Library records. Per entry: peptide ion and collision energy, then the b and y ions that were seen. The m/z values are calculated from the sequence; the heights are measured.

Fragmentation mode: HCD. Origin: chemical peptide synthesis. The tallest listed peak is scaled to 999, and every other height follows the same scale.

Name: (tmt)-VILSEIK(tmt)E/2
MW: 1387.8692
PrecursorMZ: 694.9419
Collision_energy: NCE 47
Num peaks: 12
329.239 999 b1
442.323 549 b2
505.318 250 y2
555.407 250 b3
618.402 140 y3
642.439 170 b4
747.445 50 y4
771.481 210 b5
834.477 110 y5
884.565 30 b6
947.561 60 y6
1060.645 40 y7

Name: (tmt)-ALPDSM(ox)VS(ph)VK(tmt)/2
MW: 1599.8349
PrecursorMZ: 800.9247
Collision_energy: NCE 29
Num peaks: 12
301.207 579 b1
376.276 390 y1
414.291 999 b2
475.344 230 y2
594.283 30 y8²⁺
626.371 430 b4
642.343 30 y3
650.825 20 y9²⁺
713.403 60 b5
860.439 50 b6
975.478 20 y6
1187.558 40 y8

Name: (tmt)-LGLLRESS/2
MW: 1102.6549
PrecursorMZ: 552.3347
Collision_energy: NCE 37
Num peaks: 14
106.050 100 y1
193.082 210 y2
322.124 20 y3
343.254 300 b1
391.776 529 b5²⁺
400.276 220 b2
456.297 250 b6²⁺
478.226 70 y4
499.813 330 b7²⁺
513.360 999 b3
591.310 80 y5
626.444 549 b4
704.394 60 y6
761.415 679 y7

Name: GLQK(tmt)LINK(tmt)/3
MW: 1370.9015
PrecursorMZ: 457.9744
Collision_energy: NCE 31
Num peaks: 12
171.113 130 b2
299.171 70 b3
328.718 280 b4²⁺
376.276 210 y1
385.260 90 b5²⁺
490.319 999 y2
537.376 200 y5²⁺
601.405 100 y6²⁺
603.403 320 y3
656.429 130 b4
716.487 120 y4
769.513 100 b5

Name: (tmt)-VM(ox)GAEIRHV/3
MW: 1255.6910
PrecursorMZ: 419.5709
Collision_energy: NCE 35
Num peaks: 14
118.086 170 y1
255.145 260 y2
262.669 140 y4²⁺
329.239 999 b1
411.246 270 y3
476.274 180 b2
501.784 80 b7²⁺
524.330 529 y4
533.295 569 b3
604.333 60 b4
653.373 390 y5
724.410 100 y6
733.375 60 b5
781.432 90 y7

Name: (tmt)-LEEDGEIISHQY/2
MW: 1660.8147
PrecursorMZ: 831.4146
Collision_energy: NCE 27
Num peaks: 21
310.140 100 y2
343.254 30 b1
447.199 190 y3
472.297 30 b2
534.231 200 y4
601.339 30 b3
647.315 70 y5
676.848 210 b10²⁺
716.366 190 b4
740.878 999 b11²⁺
760.399 30 y6
773.388 20 b5
902.430 380 b6
946.463 70 y8
1015.515 500 b7
1061.490 20 y9
1128.599 559 b8
1190.532 20 y10
1215.631 509 b9
1319.575 20 y11
1352.690 110 b10

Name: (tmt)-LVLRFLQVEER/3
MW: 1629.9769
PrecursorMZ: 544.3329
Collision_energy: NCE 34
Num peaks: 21
175.119 420 y1
304.162 879 y2
343.254 60 b1
356.258 190 b4²⁺
387.211 20 y6²⁺
429.792 20 b5²⁺
433.204 50 y3
442.323 110 b2
486.334 50 b6²⁺
532.273 120 y4
538.796 10 y8²⁺
550.363 230 b7²⁺
555.407 50 b3
595.338 30 y9²⁺
599.897 170 b8²⁺
644.872 70 y10²⁺
660.331 140 y5
664.419 999 b9²⁺
728.940 330 b10²⁺
773.415 50 y6
920.484 70 y7

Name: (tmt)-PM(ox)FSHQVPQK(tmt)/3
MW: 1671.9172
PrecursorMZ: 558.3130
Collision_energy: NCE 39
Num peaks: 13
301.197 210 y3²⁺
376.276 330 y1
423.212 190 b5²⁺
474.258 60 b2
487.242 380 b6²⁺
504.334 190 y2
536.776 20 b7²⁺
601.387 999 y3
621.327 70 b3
700.456 100 y4
708.359 150 b4
845.418 140 b5
973.476 20 b6

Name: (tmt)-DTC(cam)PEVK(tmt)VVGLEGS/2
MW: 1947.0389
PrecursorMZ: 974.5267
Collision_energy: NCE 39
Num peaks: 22
106.050 30 y1
163.071 20 y2
292.114 20 y3
345.197 799 b1
446.245 330 b2
561.288 20 y6
606.275 500 b3
644.852 999 b7²⁺
694.386 440 b8²⁺
703.328 40 b4
743.921 190 b9²⁺
772.431 300 b10²⁺
828.973 80 b11²⁺
832.371 420 b5
893.495 60 b12²⁺
922.005 10 b13²⁺
931.439 240 b6
1017.614 60 y8
1288.697 30 b7
1342.778 50 y11
1502.809 20 y12
1603.856 10 y13